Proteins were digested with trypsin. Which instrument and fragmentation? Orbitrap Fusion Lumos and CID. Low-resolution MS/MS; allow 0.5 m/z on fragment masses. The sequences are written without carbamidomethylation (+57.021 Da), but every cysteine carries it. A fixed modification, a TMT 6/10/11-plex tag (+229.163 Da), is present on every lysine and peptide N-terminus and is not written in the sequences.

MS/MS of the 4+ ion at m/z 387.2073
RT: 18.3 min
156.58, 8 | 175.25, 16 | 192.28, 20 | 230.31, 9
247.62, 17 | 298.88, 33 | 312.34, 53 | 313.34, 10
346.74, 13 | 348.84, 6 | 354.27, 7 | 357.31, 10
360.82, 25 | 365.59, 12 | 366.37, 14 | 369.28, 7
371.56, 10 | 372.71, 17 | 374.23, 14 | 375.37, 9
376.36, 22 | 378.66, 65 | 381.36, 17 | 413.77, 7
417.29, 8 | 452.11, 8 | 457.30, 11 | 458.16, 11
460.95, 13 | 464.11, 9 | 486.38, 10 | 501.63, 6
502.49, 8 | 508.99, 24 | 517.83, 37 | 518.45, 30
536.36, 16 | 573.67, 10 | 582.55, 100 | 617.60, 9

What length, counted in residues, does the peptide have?
Peptide length = 11 residues.

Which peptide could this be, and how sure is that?
QQPHISNEAHR
Certainty: high
Other contenders: none found

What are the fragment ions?
y2^2 (156.58) | y1 (175.25) | y2 (312.34) | y9^3 (354.27) | y6^2 (357.31) | b4^2 (360.82) | y7^2 (413.77) | b5^2 (417.29) | b6^2 (460.95) | b2 (486.38) | b7^2 (517.83) | b8^2 (582.55)

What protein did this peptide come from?
Protein TANC1 (TANC1, Q9C0D5), residues 1834 to 1844.

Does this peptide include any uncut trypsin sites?
There are none.

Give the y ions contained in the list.
y1, y2, y6, y7 and y9.

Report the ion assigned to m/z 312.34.
m/z 312.34: y2, the last 2 residues (HR), charge 1+.